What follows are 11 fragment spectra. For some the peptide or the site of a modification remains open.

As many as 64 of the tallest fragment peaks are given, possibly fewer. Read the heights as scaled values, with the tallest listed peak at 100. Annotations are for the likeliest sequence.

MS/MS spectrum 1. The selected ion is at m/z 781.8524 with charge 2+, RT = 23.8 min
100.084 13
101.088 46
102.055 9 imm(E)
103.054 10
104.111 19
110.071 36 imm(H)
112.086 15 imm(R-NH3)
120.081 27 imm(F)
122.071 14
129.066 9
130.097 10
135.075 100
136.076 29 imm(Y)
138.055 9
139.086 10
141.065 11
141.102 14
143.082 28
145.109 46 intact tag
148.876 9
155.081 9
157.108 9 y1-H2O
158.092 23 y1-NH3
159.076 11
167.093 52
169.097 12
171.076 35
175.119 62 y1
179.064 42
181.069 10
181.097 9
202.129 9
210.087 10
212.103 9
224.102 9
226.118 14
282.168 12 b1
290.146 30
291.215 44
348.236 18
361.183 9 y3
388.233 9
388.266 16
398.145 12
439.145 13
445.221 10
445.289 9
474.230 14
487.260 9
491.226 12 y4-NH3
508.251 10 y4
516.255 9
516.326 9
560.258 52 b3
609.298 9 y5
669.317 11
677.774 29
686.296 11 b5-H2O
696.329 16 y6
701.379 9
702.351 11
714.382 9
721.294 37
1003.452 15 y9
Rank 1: (itraq4)-HYDGSYSTFGER
Match confidence: 99%
Precursor mass error: -1.1 ppm
Share of listed intensity explained: 32%
Residues the ladder does not order: Y2-D3, G4-Y6, G10-E11

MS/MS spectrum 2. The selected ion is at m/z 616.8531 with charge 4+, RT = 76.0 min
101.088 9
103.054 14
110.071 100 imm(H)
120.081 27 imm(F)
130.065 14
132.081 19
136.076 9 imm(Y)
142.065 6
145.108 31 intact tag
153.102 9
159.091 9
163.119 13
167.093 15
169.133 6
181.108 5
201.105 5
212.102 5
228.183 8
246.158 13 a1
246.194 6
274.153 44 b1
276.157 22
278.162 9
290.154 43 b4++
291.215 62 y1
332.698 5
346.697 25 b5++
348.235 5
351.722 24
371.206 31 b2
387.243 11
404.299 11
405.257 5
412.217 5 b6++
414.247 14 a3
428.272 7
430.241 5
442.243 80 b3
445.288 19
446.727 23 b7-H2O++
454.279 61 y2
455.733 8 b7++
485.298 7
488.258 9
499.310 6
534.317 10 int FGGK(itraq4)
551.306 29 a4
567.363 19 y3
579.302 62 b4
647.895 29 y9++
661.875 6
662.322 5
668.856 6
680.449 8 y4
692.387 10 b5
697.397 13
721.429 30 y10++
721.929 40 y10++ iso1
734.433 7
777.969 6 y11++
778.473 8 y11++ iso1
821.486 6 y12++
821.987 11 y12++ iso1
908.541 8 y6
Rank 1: (itraq4)-EPAHLMSLFGGK(itraq4)PMIIYK(itraq4)
Match confidence: 99%
Precursor mass error: +3.5 ppm
Share of listed intensity explained: 73%
Residues the ladder does not order: G10-K12, P13-M14

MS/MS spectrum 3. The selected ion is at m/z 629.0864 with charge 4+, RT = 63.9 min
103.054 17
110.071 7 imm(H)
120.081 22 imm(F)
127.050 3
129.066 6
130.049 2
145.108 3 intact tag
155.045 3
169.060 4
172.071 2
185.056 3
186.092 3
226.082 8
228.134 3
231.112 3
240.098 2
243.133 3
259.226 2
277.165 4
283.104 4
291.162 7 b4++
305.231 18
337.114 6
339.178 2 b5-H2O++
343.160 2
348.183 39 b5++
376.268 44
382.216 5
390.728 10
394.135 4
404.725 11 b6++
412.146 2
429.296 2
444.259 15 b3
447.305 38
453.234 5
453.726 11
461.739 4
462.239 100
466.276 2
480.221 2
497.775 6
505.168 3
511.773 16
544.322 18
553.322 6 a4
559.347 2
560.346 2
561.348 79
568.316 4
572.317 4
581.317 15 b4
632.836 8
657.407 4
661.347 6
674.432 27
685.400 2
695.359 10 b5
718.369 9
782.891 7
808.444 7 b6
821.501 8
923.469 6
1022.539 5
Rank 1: (itraq4)-LGEHNIEVLEGNEQFINAAK(itraq4)
Match confidence: 60%
Other candidates: something else (40%)

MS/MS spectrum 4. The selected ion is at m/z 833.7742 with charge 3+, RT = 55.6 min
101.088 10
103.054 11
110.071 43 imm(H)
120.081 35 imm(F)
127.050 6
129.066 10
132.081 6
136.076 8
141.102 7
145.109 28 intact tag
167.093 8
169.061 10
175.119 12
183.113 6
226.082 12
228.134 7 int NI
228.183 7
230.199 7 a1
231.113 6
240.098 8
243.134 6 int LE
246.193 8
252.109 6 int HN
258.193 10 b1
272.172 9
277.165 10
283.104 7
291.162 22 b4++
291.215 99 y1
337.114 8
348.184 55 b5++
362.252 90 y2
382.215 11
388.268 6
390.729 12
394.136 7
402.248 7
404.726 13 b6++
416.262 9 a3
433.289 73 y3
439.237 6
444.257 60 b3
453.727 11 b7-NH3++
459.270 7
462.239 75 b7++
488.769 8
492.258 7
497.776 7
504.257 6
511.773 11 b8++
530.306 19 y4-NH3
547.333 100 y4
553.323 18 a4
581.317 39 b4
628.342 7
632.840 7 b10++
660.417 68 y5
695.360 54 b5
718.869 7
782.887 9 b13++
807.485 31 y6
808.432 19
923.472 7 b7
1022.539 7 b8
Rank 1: (itraq4)-LGEHNIDVLEGNEQFINAAK(itraq4)
Match confidence: 99%
Precursor mass error: -0.0 ppm
Share of listed intensity explained: 78%
Residues the ladder does not order: G2-E3, L9-E10, G11-E13

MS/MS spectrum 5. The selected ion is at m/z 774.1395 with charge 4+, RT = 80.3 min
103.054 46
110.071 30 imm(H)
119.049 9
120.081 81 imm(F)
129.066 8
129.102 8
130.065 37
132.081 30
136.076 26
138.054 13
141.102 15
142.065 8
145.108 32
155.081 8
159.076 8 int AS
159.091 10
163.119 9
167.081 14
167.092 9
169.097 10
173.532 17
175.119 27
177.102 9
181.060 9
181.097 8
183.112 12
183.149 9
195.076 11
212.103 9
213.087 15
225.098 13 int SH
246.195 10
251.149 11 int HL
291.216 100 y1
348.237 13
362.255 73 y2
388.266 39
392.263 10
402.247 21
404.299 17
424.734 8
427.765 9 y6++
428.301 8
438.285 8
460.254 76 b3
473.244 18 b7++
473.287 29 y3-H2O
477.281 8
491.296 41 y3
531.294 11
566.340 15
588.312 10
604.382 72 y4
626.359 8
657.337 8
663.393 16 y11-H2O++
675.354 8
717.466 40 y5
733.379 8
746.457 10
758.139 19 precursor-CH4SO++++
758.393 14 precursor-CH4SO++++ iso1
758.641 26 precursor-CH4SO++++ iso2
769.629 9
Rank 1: (itraq4)-LSDVDRDGM(ox)LDDEEFALASHLIEAK(itraq4)
Match confidence: 90%
Precursor mass error: +2.4 ppm
Share of listed intensity explained: 51%
Residues the ladder does not order: L1-D3, V4-D7, G8-S19

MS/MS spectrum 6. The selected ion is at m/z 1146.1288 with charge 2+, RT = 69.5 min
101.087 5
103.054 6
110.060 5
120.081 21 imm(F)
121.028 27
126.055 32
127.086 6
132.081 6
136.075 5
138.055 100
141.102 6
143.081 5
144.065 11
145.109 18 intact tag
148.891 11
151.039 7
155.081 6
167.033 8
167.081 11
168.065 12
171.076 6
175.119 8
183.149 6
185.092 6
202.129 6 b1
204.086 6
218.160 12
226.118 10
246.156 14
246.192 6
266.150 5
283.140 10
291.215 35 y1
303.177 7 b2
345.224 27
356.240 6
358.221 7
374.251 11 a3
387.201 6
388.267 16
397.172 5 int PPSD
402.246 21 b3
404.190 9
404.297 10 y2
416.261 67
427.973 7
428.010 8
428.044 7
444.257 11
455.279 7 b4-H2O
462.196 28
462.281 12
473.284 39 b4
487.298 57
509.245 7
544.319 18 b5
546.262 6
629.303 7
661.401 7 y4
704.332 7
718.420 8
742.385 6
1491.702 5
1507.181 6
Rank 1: (itraq4)-GTVAAPSVFIFPPSDEQLK(itraq4)
Match confidence: 90%
Precursor mass error: -1.0 ppm
Share of listed intensity explained: 23%
Residues the ladder does not order: P6-D15, E16-Q17

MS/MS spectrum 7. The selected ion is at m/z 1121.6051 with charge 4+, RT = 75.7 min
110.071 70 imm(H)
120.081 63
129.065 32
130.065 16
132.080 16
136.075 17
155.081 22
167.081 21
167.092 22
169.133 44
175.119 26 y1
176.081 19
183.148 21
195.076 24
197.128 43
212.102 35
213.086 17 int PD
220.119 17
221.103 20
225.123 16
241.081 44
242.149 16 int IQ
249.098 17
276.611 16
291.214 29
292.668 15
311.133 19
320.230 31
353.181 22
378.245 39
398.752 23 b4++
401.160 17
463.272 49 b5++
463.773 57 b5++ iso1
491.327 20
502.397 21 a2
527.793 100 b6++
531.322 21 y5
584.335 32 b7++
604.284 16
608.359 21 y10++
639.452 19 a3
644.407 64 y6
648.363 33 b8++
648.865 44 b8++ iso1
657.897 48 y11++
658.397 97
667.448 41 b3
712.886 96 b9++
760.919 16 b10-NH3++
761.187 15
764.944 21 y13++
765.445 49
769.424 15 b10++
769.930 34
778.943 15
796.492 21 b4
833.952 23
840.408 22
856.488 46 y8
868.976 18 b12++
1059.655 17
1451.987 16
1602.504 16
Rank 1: (itraq4)-K(itraq4)LHEEEIQELQAQIQEQHVQIDVDVSK(itraq4)PDLTAALR
Match confidence: 90%
Precursor mass error: -3.8 ppm
Share of listed intensity explained: 47%
Residues the ladder does not order: K1-H3, Q11-A12, Q13-D22, V23-D24, S26-K27, P28-D29, T31-L34

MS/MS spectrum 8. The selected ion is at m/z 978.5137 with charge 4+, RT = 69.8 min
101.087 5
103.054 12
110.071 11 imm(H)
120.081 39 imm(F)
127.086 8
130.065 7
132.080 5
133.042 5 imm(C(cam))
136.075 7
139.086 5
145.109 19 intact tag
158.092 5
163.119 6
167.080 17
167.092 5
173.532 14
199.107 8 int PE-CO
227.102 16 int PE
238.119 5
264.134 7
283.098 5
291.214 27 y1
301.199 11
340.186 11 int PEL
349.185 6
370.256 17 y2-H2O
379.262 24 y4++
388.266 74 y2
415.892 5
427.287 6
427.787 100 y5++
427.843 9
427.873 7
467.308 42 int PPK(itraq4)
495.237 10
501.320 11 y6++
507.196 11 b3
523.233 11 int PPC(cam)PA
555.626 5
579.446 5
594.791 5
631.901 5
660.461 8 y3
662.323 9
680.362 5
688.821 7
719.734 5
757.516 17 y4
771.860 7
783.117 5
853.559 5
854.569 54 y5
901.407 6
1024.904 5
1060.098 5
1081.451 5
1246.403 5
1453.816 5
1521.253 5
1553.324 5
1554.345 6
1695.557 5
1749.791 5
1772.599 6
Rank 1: (itraq4)-SC(cam)DK(itraq4)THTC(cam)PPC(cam)PAPELLGGPSVFLFPPK(itraq4)PK(itraq4)
Match confidence: 60%
Other candidates: something else (40%)

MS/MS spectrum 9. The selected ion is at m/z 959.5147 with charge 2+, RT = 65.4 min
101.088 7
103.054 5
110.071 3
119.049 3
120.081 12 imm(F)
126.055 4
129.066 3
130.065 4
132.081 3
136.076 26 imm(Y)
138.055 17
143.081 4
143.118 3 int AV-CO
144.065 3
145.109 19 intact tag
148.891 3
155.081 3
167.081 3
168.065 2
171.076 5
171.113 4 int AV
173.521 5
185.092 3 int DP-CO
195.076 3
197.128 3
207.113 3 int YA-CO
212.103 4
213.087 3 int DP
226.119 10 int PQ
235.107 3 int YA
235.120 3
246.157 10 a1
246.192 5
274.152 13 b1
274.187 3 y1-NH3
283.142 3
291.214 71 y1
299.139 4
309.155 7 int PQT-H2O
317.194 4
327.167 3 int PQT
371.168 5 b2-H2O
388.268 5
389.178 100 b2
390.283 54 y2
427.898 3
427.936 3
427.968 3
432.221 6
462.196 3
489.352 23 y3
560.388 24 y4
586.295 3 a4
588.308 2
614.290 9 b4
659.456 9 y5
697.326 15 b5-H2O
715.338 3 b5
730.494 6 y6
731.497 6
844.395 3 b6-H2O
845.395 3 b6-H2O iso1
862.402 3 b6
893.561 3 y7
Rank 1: (itraq4)-EDPQTFYYAVAVVK(itraq4)
Match confidence: 99%
Precursor mass error: +1.1 ppm
Share of listed intensity explained: 77%
Residues the ladder does not order: P3-Q4

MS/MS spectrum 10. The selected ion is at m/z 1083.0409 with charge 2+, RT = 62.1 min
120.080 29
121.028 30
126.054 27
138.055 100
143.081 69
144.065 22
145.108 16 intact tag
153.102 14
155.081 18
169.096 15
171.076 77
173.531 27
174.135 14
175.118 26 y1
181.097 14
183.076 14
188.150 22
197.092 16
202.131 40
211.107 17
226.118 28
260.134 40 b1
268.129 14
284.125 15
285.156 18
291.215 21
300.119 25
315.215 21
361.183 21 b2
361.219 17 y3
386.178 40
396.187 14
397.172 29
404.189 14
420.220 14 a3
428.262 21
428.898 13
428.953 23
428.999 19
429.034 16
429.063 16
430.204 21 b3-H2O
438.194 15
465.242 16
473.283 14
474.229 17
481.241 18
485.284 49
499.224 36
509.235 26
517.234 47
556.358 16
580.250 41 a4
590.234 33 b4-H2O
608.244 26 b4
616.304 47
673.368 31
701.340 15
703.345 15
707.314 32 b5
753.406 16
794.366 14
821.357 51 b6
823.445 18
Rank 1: (itraq4)-DTSC(cam)VNPPTVQNAYIVSR
Match confidence: 90%
Precursor mass error: -1.5 ppm
Share of listed intensity explained: 20%
Residues the ladder does not order: S3-C4, P7-I15, V16-S17

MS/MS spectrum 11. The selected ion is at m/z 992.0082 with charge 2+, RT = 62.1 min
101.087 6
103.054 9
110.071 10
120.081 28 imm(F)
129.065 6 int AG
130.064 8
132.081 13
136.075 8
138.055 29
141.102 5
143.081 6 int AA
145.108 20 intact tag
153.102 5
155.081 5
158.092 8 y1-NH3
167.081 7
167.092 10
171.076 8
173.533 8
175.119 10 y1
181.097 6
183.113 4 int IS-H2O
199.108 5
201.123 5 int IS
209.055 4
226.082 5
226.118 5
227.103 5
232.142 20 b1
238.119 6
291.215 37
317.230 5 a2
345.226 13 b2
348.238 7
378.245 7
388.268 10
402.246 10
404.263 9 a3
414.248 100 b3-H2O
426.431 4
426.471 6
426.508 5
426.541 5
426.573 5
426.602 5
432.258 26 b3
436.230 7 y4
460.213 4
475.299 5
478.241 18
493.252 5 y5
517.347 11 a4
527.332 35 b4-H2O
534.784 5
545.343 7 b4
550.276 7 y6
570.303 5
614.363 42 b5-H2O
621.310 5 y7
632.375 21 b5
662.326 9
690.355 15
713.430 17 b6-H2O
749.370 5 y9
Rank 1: (itraq4)-SISISVAGGGGGFGAAGGFGGR
Match confidence: 99%
Precursor mass error: -3.7 ppm
Share of listed intensity explained: 56%
Residues the ladder does not order: V6-F13, G14-A15, F19-G21

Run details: Material from Homo sapiens was analysed. Sample details: material: brain vessel tissue; groups in itraq mix: control and three intracranial aneurysm subgroups (pooled). Digestion enzyme: trypsin. MS2 spectra: HCD, acquired on LTQ Orbitrap.